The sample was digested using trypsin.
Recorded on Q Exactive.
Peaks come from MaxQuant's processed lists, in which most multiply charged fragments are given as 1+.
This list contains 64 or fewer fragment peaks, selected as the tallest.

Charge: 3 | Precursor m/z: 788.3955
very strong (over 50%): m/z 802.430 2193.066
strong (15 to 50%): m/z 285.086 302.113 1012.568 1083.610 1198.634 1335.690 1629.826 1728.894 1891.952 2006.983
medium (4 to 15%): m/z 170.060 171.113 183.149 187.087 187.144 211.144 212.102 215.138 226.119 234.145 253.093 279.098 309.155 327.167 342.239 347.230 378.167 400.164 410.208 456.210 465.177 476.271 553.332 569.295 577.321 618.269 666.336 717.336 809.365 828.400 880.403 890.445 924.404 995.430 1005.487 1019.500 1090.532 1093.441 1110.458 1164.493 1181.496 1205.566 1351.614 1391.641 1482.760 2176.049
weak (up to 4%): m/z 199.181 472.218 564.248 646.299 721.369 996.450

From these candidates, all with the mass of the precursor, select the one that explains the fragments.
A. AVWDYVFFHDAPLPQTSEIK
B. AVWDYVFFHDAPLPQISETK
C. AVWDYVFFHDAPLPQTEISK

Which one? C, AVWDYVFFHDAPLPQTEISK.

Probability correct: 99%
Interpreted peaks: 171.11 = b2 | 183.15 = internal PL-CO | 211.14 = internal PL | 226.12 = internal PQ | 234.15 = y2 | 253.09 = internal HD | 279.10 = internal DY | 302.11 = internal WD | 309.16 = internal PQT-H2O | 327.17 = internal PQT | 347.23 = y3 | 378.17 = internal DYV | 400.16 = internal FHD | 410.21 = internal YVF | 456.21 = internal PQTE | 465.18 = internal WDY | 472.22 = b4 | 476.27 = y4 | 564.25 = internal VWDY | 569.30 = internal PQTEI | 577.32 = y5 | 802.43 = y7 | 1012.57 = y9 | 1083.61 = y10 | 1198.63 = y11 | 1335.69 = y12 | 1351.61 = b11 | 1482.76 = y13 | 1629.83 = y14 | 1728.89 = y15 | 1891.95 = y16 | 2006.98 = y17 | 2176.05 = y18-NH3 | 2193.07 = y18